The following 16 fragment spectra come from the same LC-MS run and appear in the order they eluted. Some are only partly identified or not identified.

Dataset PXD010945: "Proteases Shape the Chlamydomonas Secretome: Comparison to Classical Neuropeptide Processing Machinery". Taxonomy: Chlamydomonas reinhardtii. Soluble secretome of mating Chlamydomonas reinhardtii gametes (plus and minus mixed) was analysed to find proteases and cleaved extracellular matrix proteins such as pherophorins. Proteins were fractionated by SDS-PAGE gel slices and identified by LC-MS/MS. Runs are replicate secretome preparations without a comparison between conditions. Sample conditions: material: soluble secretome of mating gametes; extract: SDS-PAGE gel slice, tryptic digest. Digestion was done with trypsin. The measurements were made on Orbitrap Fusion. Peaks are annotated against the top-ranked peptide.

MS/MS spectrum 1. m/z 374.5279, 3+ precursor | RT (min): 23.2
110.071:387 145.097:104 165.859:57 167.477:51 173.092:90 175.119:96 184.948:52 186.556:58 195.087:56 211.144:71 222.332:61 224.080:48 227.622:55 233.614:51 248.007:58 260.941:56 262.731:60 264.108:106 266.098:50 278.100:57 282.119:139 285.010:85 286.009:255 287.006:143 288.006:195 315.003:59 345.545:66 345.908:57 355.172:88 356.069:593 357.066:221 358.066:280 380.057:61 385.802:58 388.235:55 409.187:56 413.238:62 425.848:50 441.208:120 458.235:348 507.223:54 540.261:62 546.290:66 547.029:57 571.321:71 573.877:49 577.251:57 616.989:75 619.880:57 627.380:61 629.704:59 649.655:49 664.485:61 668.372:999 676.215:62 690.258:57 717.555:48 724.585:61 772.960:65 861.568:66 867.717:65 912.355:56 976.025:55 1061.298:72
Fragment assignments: {"y1 +R": 175.119, "y4 +PGE": 458.235, "y5 +L": 571.321, "y6 +P": 668.372, "b2 +AT": 173.092, "y4-NH3": 441.208, "a2": 145.097, "SGH-H2O internal": 264.108, "SGH internal": 282.119, "imm. H": 110.071}
Potential peptides:
1. ATSGHPLPGER: 0.90
Modifications: none | Precursor mass error: -0.6 ppm | Bond coverage: 5 of 10

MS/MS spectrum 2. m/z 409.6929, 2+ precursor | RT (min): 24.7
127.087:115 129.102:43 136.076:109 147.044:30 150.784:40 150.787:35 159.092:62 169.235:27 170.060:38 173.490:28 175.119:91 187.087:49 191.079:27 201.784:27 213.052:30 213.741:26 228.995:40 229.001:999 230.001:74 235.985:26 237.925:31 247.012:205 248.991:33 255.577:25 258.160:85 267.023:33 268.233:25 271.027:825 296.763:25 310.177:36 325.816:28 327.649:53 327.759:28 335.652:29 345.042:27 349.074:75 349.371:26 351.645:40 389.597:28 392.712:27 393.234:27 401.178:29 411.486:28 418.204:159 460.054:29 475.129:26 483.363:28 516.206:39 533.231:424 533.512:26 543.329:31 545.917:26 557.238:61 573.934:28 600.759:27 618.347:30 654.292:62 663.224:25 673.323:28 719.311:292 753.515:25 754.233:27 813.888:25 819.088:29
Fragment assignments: no assignments
Potential peptides: unidentified

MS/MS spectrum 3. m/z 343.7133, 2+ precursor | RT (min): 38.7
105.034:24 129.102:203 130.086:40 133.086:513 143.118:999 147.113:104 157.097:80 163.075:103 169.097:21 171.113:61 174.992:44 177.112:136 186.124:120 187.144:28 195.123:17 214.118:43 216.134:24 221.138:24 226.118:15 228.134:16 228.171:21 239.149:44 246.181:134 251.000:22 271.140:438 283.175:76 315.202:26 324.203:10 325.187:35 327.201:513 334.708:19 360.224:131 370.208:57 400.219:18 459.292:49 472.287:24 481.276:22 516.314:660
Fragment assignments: {"y1 +K": 147.113, "y2 +V": 246.181, "y3 +N": 360.224, "y4 +V": 459.292, "y5 +G": 516.314, "y6(2+) +L": 315.202, "b2 +GL": 171.113, "b3 +G": 228.134, "b4 +V": 327.201, "y1-H2O": 129.102, "y1-NH3": 130.086, "y2-H2O": 228.171, "a2": 143.118, "parent-H2O(2+)": 334.708, "GV internal": 157.097, "VN-CO internal": 186.124, "VN internal": 214.118, "GVN internal": 271.140, "GVNV internal": 370.208}
Potential peptides:
1. GLGVNVK: 0.95
Modifications: none | Precursor mass error: -0.3 ppm | Bond coverage: 6 of 6

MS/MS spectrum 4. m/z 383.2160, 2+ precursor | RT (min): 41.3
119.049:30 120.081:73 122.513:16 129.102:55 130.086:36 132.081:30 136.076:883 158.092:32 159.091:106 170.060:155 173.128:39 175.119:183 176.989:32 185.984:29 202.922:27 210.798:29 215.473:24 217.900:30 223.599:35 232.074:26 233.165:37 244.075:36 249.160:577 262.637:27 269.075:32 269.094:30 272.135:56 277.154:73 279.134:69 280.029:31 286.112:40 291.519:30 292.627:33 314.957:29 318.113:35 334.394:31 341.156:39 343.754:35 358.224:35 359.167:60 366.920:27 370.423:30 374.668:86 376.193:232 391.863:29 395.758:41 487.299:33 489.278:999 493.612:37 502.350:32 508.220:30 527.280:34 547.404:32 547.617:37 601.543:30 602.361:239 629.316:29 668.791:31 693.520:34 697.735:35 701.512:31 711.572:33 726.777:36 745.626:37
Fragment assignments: {"y1 +R": 175.119, "y4 +GSG": 376.193, "y5 +L": 489.278, "y6 +I": 602.361, "b2 +YI": 277.154, "y1-NH3": 158.092, "y4-NH3": 359.167, "a2": 249.160, "imm. Y": 136.076}
Potential peptides:
1. YILGSGR: 0.60
2. something unlisted: 0.40

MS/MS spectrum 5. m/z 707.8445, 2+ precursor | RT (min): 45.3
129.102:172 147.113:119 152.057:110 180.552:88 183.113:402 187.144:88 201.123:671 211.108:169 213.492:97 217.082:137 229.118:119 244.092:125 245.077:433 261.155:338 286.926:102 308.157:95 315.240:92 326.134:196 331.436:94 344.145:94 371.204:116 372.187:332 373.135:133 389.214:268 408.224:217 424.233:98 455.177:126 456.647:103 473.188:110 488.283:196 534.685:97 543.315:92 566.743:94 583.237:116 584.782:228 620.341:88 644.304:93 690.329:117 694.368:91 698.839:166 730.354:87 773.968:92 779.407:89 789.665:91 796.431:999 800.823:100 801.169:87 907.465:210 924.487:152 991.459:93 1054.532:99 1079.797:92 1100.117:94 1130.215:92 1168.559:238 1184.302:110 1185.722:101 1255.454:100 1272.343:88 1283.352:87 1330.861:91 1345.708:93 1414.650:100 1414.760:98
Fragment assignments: no assignments
Potential peptides: no confident match

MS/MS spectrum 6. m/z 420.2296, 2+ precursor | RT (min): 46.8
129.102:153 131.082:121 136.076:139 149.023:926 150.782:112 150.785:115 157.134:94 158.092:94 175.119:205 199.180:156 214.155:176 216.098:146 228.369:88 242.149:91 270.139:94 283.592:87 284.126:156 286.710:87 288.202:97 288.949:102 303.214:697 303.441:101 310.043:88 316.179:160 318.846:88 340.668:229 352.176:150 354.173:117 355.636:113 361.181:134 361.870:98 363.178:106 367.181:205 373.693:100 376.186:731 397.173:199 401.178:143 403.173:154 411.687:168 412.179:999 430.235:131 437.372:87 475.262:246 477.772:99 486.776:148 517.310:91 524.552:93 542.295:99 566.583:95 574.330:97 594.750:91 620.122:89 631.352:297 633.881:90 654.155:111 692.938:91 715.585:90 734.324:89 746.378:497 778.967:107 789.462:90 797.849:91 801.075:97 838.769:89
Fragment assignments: no assignments
Potential peptides: no confident match

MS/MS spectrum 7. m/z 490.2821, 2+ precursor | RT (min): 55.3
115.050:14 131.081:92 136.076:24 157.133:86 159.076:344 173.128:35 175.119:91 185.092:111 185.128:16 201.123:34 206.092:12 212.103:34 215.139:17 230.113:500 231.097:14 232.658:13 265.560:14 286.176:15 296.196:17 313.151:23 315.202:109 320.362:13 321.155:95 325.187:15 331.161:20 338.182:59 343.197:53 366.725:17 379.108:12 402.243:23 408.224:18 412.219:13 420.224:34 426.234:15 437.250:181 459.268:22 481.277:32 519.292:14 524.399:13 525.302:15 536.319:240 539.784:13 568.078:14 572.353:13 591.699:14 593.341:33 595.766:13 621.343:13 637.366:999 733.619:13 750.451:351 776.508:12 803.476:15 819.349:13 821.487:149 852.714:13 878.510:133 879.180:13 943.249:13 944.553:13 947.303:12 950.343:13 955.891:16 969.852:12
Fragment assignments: no assignments
Potential peptides: unassigned

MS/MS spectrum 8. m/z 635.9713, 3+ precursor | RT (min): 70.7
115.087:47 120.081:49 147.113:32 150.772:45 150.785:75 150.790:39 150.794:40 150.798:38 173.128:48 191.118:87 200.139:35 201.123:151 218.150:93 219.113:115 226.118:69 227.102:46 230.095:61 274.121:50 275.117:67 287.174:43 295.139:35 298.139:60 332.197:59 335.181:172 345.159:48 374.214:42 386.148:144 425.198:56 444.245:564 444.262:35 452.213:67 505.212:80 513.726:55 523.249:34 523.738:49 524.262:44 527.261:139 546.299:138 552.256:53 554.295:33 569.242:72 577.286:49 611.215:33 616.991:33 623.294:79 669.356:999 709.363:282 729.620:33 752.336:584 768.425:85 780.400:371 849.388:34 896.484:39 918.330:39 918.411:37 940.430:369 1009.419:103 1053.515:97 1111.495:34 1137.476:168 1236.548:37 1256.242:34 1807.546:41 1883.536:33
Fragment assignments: no assignments
Potential peptides: no confident match

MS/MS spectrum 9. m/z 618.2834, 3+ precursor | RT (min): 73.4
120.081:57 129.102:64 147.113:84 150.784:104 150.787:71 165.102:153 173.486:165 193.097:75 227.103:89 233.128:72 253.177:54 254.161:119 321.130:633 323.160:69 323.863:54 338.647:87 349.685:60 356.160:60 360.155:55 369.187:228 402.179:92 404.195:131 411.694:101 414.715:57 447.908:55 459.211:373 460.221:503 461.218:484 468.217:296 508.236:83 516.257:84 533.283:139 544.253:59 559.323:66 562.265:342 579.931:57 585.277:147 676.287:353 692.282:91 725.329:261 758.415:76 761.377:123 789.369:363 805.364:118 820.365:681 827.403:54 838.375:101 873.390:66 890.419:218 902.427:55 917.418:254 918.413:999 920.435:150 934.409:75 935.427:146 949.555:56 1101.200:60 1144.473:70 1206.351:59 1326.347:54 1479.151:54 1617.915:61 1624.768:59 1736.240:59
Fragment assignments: no assignments
Potential peptides: none found

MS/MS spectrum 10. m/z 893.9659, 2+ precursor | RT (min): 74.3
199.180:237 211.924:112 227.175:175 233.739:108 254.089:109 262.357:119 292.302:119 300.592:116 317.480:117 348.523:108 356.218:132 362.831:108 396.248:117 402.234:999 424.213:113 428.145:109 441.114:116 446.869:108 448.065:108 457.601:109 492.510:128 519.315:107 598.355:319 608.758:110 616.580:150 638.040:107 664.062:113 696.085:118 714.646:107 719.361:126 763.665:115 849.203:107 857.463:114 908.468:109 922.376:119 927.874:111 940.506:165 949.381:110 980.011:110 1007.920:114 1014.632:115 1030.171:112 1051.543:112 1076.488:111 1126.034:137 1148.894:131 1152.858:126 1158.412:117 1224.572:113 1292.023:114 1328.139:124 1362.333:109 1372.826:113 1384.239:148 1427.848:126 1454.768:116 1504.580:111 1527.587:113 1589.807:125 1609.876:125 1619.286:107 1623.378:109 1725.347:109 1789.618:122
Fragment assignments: no assignments
Potential peptides: no reliable match

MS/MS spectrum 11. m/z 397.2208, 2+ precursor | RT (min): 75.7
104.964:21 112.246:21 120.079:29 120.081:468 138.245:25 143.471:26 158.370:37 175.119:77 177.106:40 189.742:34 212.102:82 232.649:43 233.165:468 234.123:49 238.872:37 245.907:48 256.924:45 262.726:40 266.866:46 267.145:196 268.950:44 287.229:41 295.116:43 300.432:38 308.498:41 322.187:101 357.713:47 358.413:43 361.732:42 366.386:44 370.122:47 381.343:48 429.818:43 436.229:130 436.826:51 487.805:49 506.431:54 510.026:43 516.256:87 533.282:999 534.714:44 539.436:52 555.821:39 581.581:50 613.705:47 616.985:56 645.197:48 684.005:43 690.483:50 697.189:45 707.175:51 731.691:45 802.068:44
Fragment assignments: no assignments
Potential peptides: no confident match

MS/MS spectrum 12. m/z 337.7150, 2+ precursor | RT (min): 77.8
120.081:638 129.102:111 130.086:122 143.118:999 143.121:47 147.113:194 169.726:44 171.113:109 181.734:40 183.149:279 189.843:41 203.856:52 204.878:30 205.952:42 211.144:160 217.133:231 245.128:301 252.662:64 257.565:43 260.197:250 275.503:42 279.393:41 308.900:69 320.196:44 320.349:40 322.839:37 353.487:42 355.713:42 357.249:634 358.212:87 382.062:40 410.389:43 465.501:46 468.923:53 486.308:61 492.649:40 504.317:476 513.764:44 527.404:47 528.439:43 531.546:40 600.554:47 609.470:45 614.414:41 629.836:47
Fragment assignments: no assignments
Potential peptides: no reliable match

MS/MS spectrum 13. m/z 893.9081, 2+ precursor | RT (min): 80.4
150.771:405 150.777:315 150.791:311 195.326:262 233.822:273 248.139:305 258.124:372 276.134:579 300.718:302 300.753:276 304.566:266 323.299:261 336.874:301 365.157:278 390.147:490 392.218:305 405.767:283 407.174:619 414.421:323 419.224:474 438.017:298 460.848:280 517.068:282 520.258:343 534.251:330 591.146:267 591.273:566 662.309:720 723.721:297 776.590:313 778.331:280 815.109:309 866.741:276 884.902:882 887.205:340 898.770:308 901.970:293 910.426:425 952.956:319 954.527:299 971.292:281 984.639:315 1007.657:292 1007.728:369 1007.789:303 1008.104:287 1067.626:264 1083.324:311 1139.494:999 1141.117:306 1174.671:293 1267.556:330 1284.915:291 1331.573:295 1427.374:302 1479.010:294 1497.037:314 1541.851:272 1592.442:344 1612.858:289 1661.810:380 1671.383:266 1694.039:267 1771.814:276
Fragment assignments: no assignments
Potential peptides: none found

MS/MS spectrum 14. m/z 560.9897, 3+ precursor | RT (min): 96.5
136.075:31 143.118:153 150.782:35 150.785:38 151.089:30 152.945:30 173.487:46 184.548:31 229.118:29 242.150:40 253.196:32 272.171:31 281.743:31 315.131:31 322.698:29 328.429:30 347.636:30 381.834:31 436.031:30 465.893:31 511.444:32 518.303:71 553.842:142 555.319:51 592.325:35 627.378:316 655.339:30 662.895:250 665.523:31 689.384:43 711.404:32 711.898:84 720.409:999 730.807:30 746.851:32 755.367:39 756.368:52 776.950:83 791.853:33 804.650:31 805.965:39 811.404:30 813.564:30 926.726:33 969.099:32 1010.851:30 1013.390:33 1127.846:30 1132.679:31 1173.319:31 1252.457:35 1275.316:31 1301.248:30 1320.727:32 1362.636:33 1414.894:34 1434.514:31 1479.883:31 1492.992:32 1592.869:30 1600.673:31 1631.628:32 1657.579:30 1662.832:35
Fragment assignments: no assignments
Potential peptides: no confident match

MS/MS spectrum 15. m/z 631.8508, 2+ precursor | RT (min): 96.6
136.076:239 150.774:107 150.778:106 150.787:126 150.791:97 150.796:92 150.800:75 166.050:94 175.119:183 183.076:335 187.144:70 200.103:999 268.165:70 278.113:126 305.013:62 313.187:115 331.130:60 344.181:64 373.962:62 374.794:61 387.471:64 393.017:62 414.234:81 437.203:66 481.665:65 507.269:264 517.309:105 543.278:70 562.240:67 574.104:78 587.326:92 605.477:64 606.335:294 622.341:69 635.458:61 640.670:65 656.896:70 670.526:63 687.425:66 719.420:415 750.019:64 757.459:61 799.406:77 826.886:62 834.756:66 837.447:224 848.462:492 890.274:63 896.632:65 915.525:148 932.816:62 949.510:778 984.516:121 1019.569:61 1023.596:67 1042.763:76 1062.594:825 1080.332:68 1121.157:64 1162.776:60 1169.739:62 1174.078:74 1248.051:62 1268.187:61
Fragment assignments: no assignments
Potential peptides: no peptide assigned
Some peaks fit a peptide that may have been co-isolated: AQLTELVNFAR, 2+, precursor 631.35. Ions: y1 175.119, b2 200.103, b3 313.187, b4 414.234, y4 507.269, b5 543.278, y5 606.335, y6 719.420, y7 848.462, y8 949.510, y9 1062.594

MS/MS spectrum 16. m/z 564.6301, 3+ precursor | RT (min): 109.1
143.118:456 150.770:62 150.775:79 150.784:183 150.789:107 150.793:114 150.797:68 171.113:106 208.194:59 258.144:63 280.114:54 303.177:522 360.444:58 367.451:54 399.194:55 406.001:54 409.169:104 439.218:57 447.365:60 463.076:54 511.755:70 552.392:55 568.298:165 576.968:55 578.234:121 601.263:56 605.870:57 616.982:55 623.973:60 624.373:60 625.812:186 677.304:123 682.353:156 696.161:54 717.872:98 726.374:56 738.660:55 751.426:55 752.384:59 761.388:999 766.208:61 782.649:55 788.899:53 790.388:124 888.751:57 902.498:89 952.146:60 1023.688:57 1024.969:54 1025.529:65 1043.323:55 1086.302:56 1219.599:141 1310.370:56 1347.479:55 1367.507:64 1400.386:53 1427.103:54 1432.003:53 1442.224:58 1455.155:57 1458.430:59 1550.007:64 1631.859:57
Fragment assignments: no assignments
Potential peptides: not identified